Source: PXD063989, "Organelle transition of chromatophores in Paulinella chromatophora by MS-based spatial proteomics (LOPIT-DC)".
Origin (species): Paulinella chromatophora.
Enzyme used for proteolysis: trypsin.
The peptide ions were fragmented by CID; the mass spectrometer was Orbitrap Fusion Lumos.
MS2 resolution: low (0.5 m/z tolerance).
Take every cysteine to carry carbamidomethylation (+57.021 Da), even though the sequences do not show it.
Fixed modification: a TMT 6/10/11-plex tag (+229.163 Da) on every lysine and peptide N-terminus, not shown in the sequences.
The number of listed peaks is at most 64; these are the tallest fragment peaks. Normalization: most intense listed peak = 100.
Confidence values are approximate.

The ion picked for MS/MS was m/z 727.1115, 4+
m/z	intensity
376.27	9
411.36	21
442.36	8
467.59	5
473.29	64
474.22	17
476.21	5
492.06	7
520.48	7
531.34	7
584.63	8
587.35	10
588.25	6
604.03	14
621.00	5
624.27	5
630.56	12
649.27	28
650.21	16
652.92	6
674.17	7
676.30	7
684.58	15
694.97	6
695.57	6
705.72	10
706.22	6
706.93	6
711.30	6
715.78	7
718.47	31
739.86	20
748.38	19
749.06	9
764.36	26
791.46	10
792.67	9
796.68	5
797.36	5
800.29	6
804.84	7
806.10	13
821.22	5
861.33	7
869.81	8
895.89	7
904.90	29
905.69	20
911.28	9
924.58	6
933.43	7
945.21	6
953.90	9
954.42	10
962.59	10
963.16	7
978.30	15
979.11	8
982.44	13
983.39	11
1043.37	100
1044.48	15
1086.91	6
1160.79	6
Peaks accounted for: 376.27 (y1) | 411.36 (y5 2+) | 473.29 (y2) | 474.22 (y2 isotope) | 587.35 (y3) | 649.27 (b4 or b10 2+) | 684.58 (y9 2+) | 705.72 (b11 2+) | 748.38 (y10 2+) | 764.36 (b5) | 804.84 (y11 2+) | 895.89 (b14-H2O 2+) | 904.90 (b14 2+) | 911.28 (b6) | 933.43 (y6-NH3) | 954.42 (a7) | 962.59 (y14 2+) | 978.30 (b15 2+) | 982.44 (b7) | 983.39 (b7 isotope) | 1043.37 (b16 2+)
Sequence: ANYADFAGEELQNRFESM(ox)NPK, probability 0.99
Modified residues: oxidation on M18 | Calculated mass: 2904.4118 Da | Share of listed intensity explained: 54% | Bonds covered: 12 of 20 | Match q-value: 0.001